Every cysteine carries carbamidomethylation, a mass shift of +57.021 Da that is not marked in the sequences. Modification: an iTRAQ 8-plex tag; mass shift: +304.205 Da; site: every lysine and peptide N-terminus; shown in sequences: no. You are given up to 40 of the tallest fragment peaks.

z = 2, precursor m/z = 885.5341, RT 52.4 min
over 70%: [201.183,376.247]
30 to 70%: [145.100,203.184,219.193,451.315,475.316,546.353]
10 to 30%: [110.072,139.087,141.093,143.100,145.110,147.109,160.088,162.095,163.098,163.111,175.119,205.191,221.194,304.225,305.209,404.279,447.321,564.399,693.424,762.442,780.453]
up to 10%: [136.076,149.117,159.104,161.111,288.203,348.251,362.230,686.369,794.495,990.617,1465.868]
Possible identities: {"AVAFSPVTELK": "almost certain"}
PTMs: only the fixed ones
Monoisotopic mass: 1769.0548 Da
Precursor error: -0.7 ppm
Species: Homo sapiens
Neutral mass: 1769.054 Da
Residues the ladder does not order: P6-V7, T8-E9
Fragment ions: 305.209 = intact tag, 348.251 = a1, 376.247 = b1, 447.321 = a2, 451.315 = y1, 475.316 = b2, 546.353 = b3, 564.399 = y2, 693.424 = b4, 762.442 = b5-H2O, 780.453 = b5, 794.495 = y4, 990.617 = y6

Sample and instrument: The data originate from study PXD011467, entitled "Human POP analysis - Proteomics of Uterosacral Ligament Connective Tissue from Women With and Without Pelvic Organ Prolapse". Sample species: Homo sapiens. Experimental condition: material: uterosacral ligament connective tissue. Digestion protease: trypsin. Spectra from Q Exactive.